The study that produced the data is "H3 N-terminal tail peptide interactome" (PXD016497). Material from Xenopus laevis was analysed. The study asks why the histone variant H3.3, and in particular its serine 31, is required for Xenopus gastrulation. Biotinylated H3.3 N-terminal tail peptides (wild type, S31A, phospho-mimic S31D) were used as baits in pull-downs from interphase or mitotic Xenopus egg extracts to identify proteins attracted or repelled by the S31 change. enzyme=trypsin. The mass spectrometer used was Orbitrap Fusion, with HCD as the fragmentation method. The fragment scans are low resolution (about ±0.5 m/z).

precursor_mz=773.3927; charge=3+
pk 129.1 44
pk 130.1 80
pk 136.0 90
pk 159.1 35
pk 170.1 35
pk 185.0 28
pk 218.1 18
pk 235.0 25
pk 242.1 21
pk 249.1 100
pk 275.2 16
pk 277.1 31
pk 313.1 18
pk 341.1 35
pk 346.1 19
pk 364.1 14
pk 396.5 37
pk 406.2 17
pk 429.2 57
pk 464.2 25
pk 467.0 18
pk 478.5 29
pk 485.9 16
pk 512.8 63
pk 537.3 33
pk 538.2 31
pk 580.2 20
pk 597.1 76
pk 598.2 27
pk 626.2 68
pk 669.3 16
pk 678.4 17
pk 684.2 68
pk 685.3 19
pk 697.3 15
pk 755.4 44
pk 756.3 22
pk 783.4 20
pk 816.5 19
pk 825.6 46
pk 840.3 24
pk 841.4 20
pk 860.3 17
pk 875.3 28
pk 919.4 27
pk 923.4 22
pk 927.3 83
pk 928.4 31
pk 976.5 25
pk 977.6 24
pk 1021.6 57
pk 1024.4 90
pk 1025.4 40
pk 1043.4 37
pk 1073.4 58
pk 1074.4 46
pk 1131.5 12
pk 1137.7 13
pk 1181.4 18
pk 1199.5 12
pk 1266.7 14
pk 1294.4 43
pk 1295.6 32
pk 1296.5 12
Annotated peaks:
a2: 249.1
y11: 1024.4
imm(Y): 136.0
y10: 927.3
y6: 597.1
y7: 684.2
y11(2+): 512.8
y4: 429.2
y21(2+): 1021.6
y17(2+): 825.6
b12: 1294.4
y11 M+1: 1025.4
b12 M+1: 1295.6
b2: 277.1
y10 M+1: 928.4
y10(2+): 464.2
y9: 840.3
y6-17 or b5-18: 580.2
y8: 783.4
b3-18: 346.1
y7 M+1: 685.3
y17-18(2+): 816.5
b11: 1181.4
y2: 218.1
b6: 669.3
b3: 364.1
y12: 1137.7
Interpretation: YLSFSAPDKDGLPSGVSPAPNAK (confident, 99%)
Molecular formula: C104H160N26O34 | Calculated mass: 2317.1590 Da | Precursor mass error: -1.2 ppm | Cleavages seen: 12 of 22 | Protein match: non-specific serine/threonine protein kinase (pak2.L, A0A1L8GBH3) | Organism: Xenopus laevis | Precursor neutral mass: 2317.156 Da